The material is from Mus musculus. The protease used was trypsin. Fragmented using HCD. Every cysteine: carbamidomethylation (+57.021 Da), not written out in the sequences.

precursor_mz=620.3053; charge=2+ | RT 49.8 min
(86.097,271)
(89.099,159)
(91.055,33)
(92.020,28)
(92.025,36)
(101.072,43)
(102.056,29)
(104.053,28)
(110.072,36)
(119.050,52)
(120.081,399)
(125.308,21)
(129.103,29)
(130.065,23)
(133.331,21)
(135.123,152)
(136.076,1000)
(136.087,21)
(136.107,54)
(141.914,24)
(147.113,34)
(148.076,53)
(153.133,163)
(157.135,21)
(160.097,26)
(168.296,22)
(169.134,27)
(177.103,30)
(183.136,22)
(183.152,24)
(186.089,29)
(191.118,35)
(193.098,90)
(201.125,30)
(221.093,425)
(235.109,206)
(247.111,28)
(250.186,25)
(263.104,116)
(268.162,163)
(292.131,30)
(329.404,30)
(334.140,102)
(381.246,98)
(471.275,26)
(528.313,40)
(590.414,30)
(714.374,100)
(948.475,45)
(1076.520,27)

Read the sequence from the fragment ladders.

Precursor m/z 620.3053 at 2+ works out to 1238.596 Da neutral mass.

The y ladder begins at 19.018 (water plus a proton) and is read from the C-terminus:
y1 153.133: +134.115 = K(+6.02)
y2 268.162: +115.029 = D
y3 381.246: +113.084 = L/I
y4 528.313: +147.067 = F
y? 714.374: +186.061 = a gap that fits W, or A + D, or E + G (order open)
y? 948.475: +234.101 = a gap that fits A + Y, or F + S, or H + P (order open)
y? 1076.520: +128.045 = a gap that fits Q, or A + G (order open)
Intact peptide (MH+) less the final y ion: 163.08 = Y

b series, read from the N-terminus, beginning at a proton (1.007):
b2 221.093: +220.086 = a gap that fits G + Y (order open)
b3 292.131: +71.038 = A

b 221.093 plus y 1076.520 differs from the neutral mass plus two protons by 57.00 = G

These steps get as far as YGA[gap 234.101][gap 186.061]FLDK[Label:13C(6)], leaving the gaps open. Any L could be I.

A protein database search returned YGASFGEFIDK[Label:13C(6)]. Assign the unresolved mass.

234.101 = SF (calculated 234.100)
186.061 = GE (calculated 186.064)
The whole peptide comes to 1238.591 Da, against 1238.596 measured.

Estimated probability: 99%
Peak assignments: 153.133 is y1; 268.162 is y2; 381.246 is y3; 528.313 is y4; 714.374 is y6; 948.475 is y8; 1076.520 is y10; 221.093 is b2; 292.131 is b3; 135.123 is y1-H2O; 136.107 is y1-NH3; 193.098 is a2; 235.109 is internal-SF; 334.140 is internal-FGE; 86.097 is imm L/I; 102.056 is imm E; 120.081 is imm F; 136.076 is imm Y